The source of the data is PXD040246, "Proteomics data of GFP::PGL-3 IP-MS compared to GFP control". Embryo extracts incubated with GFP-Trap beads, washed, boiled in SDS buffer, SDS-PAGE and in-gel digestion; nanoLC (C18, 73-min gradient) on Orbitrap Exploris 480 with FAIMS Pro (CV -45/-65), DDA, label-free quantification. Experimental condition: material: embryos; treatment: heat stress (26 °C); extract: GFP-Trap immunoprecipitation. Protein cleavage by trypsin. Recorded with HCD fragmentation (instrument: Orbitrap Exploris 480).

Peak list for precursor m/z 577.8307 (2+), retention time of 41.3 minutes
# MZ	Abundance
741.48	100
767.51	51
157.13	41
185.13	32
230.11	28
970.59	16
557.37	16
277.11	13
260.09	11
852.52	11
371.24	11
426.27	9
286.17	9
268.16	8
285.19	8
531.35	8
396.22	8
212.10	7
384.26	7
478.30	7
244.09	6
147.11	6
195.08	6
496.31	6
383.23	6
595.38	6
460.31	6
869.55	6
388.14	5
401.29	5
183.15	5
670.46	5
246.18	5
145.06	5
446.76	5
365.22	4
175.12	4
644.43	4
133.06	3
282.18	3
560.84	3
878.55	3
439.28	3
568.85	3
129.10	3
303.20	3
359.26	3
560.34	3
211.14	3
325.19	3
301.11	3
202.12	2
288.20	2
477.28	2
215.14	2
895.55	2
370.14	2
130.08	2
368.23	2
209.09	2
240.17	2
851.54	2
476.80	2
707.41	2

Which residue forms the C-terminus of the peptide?
Arginine (R).

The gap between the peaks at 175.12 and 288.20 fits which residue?
That is a gap of 113.08, so it matches leucine or isoleucine (L/I) (residue mass 113.08).

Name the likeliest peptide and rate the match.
{"SGDQPIGVILR": 0.99}

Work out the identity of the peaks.
y7 at 767.51 | y5 at 557.37 | b3 at 260.09 | internal-PIG at 268.16 | internal-QPIG at 396.22 | y7²⁺ at 384.26 | b4 at 388.14 | y3 at 401.29 | y6 at 670.46 | b2 at 145.06 | y1 at 175.12 | y8-NH3 at 878.55 | internal-GDQ at 301.11 | y2 at 288.20 | b4-H2O at 370.14

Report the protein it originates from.
Uncharacterized protein ZK643.5 (ZK643.5, P30651), residues 150 to 160.